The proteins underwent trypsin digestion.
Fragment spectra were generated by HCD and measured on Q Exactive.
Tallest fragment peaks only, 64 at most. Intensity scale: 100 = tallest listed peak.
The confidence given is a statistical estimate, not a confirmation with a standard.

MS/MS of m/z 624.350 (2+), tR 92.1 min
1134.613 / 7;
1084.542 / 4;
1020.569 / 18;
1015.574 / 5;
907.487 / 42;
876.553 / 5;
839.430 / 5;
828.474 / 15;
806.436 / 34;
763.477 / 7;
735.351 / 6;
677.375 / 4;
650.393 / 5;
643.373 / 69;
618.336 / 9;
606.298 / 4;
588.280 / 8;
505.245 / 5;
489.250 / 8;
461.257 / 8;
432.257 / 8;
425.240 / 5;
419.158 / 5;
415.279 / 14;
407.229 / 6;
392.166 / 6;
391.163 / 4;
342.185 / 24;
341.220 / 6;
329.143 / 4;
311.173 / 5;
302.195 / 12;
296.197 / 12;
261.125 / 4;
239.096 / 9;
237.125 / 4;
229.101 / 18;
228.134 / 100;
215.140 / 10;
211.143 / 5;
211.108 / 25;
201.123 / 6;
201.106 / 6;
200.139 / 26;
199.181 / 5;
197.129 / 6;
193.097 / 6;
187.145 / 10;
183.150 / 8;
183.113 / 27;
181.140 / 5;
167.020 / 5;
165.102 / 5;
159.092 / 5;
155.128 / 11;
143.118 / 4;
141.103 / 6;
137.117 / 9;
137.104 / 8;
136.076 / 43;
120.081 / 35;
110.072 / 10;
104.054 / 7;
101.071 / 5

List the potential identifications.
LNITYPMLFK[+8.0142]
Reliability: near certain

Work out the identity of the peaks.
228.134 b2
643.373 y5
136.076 Y immonium
907.487 y7
120.081 F immonium
806.436 y6
200.139 a2
211.108 b2-NH3
342.185 internal-PML
1020.569 y8
229.101 internal-PM
415.279 y3
302.195 y2
155.128 y1
215.140 internal-IT
187.145 internal-IT-CO
137.117 y1-H2O
489.250 internal-PMLF
104.054 M immonium
1134.613 y9
201.106 internal-PM-CO
392.166 internal-YPM
341.220 b3
197.129 internal-IT-H2O
505.245 internal-YPML
425.240 b4-NH3
261.125 internal-YP

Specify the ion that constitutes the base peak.
The ion b2 accounts for m/z 228.134: the first 2 residues (LN), charge 1+.

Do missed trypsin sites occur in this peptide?
It has none.